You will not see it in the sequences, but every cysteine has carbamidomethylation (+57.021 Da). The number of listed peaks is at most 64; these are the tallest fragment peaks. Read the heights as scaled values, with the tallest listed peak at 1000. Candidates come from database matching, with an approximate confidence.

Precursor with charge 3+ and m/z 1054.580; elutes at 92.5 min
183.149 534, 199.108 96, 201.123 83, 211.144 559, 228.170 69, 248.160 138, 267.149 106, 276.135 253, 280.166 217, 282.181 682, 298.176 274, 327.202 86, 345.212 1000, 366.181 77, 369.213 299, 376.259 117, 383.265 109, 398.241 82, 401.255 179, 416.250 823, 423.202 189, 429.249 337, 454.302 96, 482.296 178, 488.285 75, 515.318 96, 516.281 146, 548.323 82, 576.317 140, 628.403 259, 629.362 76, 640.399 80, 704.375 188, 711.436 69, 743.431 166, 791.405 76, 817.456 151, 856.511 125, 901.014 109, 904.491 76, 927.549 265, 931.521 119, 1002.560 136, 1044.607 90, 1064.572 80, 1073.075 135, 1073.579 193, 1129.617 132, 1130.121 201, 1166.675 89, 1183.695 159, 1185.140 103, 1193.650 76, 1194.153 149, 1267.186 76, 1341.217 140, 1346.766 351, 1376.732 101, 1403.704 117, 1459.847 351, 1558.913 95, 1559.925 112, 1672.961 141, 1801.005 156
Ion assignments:
y2 +TK 248.160
y3 +P 345.212
y4 +A 416.250
y5 +V 515.318
y6 +L 628.403
y7 +D 743.431
y8 +I 856.511
y9 +A 927.549
y11 +QK 1183.695
y12 +Y 1346.766
y13 +L 1459.847
y14 +V 1558.913
y15 +N 1672.961
y17 +GA 1801.005
y17++ 901.014
y20++ +NTE 1073.075
y21++ +I 1129.617
y22++ +Q 1193.650
y23++ +F 1267.186
b2 +IS 201.123
b3 +P 298.176
b5 +LA 482.296
b6 +F 629.362
b8 +FQ 904.491
y3-H2O 327.202
y4-H2O 398.241
y11-NH3 1166.675
y20-NH3++ 1064.572
y22-NH3++ 1185.140
b3-H2O 280.166
a5 454.302
int. PL-CO 183.149
int. PT 199.108
int. PL 211.144
int. FQ 276.135
int. PLA 282.181
int. AFF 366.181
int. SPLA 369.213
int. FFQ 423.202
int. PLAF 429.249
int. PLAFF 576.317
int. PLAFFQ 704.375
y20++ isotope 1073.579
y21++ isotope 1130.121
y22++ isotope 1194.153
y14 isotope 1559.925
First choice: ISPLAFFQINTEGANVLYQKAIDLVAPTK
Probability: 99%
Runners-up: none found
Mods: none | Chemical formula: C147H233N35O42 | Calculated monoisotopic mass: 3160.7172 Da | Bonds covered: 21 of 28 | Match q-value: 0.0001 | Neutral mass: 3160.718 Da

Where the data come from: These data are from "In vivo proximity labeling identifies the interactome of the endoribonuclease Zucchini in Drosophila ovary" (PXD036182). Sample organism: Drosophila melanogaster. Conditions of this sample: material: ovary; genotype: transgenic Zucchini-TurboID; treatment: bait: Zucchini-TurboID; extract: streptavidin-enriched biotinylated peptides. Enzyme: trypsin. Fragmentation by HCD; spectra measured on Orbitrap Eclipse.